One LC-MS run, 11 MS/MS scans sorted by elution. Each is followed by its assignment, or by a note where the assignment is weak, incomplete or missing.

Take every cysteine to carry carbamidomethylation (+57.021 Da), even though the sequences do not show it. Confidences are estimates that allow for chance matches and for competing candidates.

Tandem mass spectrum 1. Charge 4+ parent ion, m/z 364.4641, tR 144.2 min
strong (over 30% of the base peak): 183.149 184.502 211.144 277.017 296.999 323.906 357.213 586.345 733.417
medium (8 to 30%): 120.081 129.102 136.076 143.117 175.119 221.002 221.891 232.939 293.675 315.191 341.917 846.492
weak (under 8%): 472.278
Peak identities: y1 175.119, y4 586.345, y4++ 293.675, y5 733.417, y6 846.492, y7++ 472.278, y7+++ 315.191, b3 357.213, internal PL-CO 183.149, internal PL 211.144, F immonium 120.081
Rank 1: KLDPGPLFPWKR via the M+1 peak (99%)
Molecular formula: C71H108N18O15
Matched intensity: 57%
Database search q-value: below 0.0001
Protein match: N-acetylmuramoyl-L-alanine amidase (amiD, Q88RJ9)
Position in protein: 163-174
Stretches of unproven order: K1-D3, P4-G5, P9-K11

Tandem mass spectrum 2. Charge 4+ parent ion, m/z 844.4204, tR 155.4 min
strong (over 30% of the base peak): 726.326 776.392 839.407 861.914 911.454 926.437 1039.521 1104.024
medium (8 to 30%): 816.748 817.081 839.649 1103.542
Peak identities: y6 726.326, y7 839.407, y8 926.437, y9 1039.521, y14++ 776.392, b16++ 861.914, b17++ 911.454, b21++ 1103.542
Rank 1: IRNEMLAGEEGGNTLHVPTGEKLSIYDAAMR via the M+2 peak (40%); or IRN(+0.98)EMLAGEEGGNTLHVPTGEKLSIYDAAMR via the M+1 peak (5%); or IRNEMLAGEEGGN(+0.98)TLHVPTGEKLSIYDAAMR via the M+1 peak (5%)
A deamidated peptide is hard to tell from a heavier isotope of the unmodified one.

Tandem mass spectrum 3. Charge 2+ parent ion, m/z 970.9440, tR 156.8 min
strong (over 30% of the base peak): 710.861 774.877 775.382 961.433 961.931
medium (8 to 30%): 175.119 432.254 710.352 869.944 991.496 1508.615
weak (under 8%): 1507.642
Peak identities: y1 175.119, y4 432.254, y8 991.496, y12++ 710.352, y13++ 774.877, b13 1507.642, p-NH3++ 961.433, y13++ iso1 775.382, p-NH3++ iso1 961.931
Rank 1: GMSDEQGRSPFWESLGR via the M+2 peak (90%)
Molecular formula: C82H123N25O28S
Matched intensity: 84%
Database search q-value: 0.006
Protein match: Arginine N-succinyltransferase (astA-I, Q88EI3)
Position in protein: 164-180
Stretches of unproven order: G1-D4, Q6-S9, P10-E13, S14-G16

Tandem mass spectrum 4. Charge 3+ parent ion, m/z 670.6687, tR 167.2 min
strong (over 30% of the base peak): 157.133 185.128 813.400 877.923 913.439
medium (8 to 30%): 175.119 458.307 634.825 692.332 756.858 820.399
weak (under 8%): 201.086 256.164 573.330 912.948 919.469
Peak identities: y1 175.119, y4 458.307, y5 573.330, y10++ 634.825, y11++ 692.332, y12++ 756.858, y13++ 813.400, y14++ 877.923, y15++ 913.439, b2 185.128, b3 256.164, a2 157.133, internal AE 201.086
Rank 1: ALAELEDNFRYN(+0.98)DAVIR (55%); or ALAELEDN(+0.98)FRYNDAVIR (40%)
The site of the modification is ambiguous.
Protein match: Small ribosomal subunit protein bS6 (rpsF, Q88DE8)
Position in protein: 70-86

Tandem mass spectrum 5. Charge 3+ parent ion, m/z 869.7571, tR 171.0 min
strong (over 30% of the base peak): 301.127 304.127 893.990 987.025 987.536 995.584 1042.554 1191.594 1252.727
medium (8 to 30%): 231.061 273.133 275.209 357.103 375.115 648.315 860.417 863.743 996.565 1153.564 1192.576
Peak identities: y2 275.209, y10 1252.727, y15++ 893.990, y16++ 987.025, b2 231.061, b4 375.115, y17-NH3++ 1042.554, b4-H2O 357.103, p-NH3+++ 863.743
Rank 1: DDGSMQWAYDGKPLYTFIKDKK via the M+1 peak (90%)
Molecular formula: C119H176N28O36S
Matched intensity: 39%
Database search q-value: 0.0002
Protein match: Lipoprotein (PP_5319, Q88C64)
Position in protein: 99-120
Stretches of unproven order: G3-S4, M5-Q6, A8-K12, P13-D20

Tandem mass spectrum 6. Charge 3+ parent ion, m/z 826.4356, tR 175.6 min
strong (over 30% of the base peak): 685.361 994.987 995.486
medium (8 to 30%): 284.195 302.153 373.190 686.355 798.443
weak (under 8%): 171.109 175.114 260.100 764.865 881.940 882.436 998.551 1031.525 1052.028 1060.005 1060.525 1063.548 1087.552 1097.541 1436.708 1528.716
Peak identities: y6 685.361, y7 798.443, y9 998.551, y20++ 1031.525, b3 284.195, internal LMG 302.153
Rank 1: AVLMGTDSFGKGSVQTVLPLANDR via the M+1 peak (60%)

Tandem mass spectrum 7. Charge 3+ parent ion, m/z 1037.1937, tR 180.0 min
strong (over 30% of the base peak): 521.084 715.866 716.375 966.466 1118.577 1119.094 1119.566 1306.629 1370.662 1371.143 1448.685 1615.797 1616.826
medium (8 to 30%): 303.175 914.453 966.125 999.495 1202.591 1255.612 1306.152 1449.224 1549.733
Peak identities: y14++ 716.375, y21++ 1118.577, y24++ 1255.612, y25++ 1306.152, y26++ 1370.662, y28++ 1448.685
Rank 1: IVGVETGGCPHTAIREDASMNLAAVEALAR via the M+1 peak (60%)

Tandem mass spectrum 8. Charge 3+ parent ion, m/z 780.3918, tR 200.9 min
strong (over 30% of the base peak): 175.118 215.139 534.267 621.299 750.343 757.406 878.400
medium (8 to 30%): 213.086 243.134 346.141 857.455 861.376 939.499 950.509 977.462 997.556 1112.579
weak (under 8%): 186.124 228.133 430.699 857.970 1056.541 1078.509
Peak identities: y1 175.118, y4 534.267, y5 621.299, y6 750.343, y7 878.400, y8 977.462, y9 1078.509, b2 243.134, b9 997.556, b10 1112.579, y7-NH3 861.376, y7-H2O++ 430.699, a2 215.139, internal VQ 228.133
Rank 1: EIVGEKELVDFTVQESPFDR via the M+2 peak (98%)
Molecular formula: C104H161N25O36
Matched intensity: 74%
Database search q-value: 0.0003
Protein match: Peptidase (PP_1908, Q88LM2)
Position in protein: 285-304
Stretches of unproven order: E1-I2, V3-V9, P17-D19

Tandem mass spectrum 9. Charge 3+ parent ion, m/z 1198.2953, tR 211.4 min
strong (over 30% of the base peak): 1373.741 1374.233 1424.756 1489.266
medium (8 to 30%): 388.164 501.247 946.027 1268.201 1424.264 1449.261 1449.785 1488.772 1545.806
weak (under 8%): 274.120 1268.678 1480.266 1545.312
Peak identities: y27++ 1374.233, y28++ 1424.756, y29++ 1489.266, y30++ 1545.806, b2 274.120, b3 388.164, b4 501.247, y29-H2O++ 1480.266
Rank 1: CLNLLETPDAGQIQIGAISIDAN(+0.98)RPLGGQQSAIR via the M+2 peak (25%); or CLNLLETPDAGQIQIGAISIDANRPLGGQQSAIR via the M+3 peak (10%); or CLNLLETPDAGQIQIGAISIDANRPLGGQ(+0.98)QSAIR via the M+2 peak (5%); or CLNLLETPDAGQ(+0.98)IQIGAISIDANRPLGGQQSAIR via the M+2 peak (5%)
A deamidated peptide is hard to tell from a heavier isotope of the unmodified one.

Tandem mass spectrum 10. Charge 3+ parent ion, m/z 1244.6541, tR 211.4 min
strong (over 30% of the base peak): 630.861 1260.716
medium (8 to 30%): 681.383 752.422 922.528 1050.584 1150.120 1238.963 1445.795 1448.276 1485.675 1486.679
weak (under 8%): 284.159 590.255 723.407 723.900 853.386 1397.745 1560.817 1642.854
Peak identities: y6 681.383, y7 752.422, y9 922.528, y10 1050.584, y12 1260.716, y12++ 630.861, y14 1445.795, y14++ 723.407, y15 1560.817, y23++ 1150.120, y27++ 1397.745, y28++ 1448.276, b3-H2O 284.159
Rank 1: TTVFNCLTGFYKPSGGTILLDGQPIQGLAGHQIAR via the M+1 peak (85%)
Molecular formula: C167H264N46O49S
Matched intensity: 80%
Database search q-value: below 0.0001
Protein match: Branched chain amino acid transporter-ATP binding subunit (livG, Q88NR7)
Position in protein: 45-79
Stretches of unproven order: T1-L7, G9-K12, P13-L20, G22-Q23, P24-I25, G27-L28, G30-R35

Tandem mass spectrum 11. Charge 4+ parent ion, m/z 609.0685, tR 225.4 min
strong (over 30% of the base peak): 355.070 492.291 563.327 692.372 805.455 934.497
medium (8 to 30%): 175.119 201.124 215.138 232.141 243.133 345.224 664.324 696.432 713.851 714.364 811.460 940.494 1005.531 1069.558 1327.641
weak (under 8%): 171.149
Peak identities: y1 175.119, y2 232.141, y3 345.224, y4 492.291, y5 563.327, y6 692.372, y7 805.455, y8 934.497, y9 1005.531, b6 696.432, b7 811.460, b8 940.494, b9 1069.558, b12 1327.641, b12++ 664.324, b13++ 713.851, a2 171.149, internal EL-CO 215.138, internal EL 243.133
Rank 1: VVDRLLDEESGNVAELEAFIGR via the M+2 peak (99%)
Molecular formula: C105H171N29O37
Matched intensity: 91%
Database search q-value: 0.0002
Protein match: Endoribonuclease G (RNAse G) (rng, Q88PB3)
Position in protein: 444-465
Stretches of unproven order: V1-L6, S10-N12

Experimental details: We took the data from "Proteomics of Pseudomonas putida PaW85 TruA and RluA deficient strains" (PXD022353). The sample was prepared from Pseudomonas putida KT2440. Recorded for this sample: strain: PaW85 (KT2440 isogenic); material: whole cells; genotype: truA deletion; medium: M9 glucose + casamino acids; time: mid-log phase. Cleaved with trypsin. Analysis was carried out on LTQ Orbitrap XL.